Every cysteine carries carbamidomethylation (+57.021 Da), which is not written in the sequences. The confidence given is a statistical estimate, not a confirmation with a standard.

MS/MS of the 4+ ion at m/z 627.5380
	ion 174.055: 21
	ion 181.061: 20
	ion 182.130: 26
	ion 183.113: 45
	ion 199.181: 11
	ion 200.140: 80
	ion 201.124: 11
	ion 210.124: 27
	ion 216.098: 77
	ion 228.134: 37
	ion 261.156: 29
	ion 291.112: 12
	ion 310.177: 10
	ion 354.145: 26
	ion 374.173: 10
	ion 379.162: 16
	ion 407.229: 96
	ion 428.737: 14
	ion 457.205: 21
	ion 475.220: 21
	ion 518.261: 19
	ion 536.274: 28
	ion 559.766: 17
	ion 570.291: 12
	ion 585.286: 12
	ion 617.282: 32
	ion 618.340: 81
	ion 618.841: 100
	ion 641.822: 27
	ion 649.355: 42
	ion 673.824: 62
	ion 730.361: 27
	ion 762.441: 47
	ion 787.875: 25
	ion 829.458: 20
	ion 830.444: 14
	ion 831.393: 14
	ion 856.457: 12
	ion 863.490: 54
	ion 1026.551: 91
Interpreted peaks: y2 +NK (261.156); y7 (856.457); y7^2 (428.737); y9^2 +M(+15.99)D (559.766); y10^2 +D (617.282); y11^2 +L (673.824); y12^2 +I (730.361); y13^2 +D (787.875); y14^2 +S (831.393); b2 +SQ (216.098); b3 +Y (379.162); y11-CH4SO^2 (641.822)
Top candidate: SQYW(+3.99)YNSDILDM(+15.99)DVRNPENK
Probability correct: 0.85
Formula: C107H159N29O39S; Mass error: +6.3 ppm; Source protein: Vitellogenin (RvY_01073-1, A0A1D1UL42); Organism: Ramazzottius varieornatus

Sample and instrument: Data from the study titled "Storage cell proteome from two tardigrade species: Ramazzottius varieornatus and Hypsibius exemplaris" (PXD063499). Species listed for the study: Ramazzottius varieornatus and Hypsibius exemplaris. Recorded for this sample: material: storage cells; treatment: starved 48 h. Proteins were cut into peptides with trypsin. These are HCD spectra acquired on Orbitrap Exploris 480.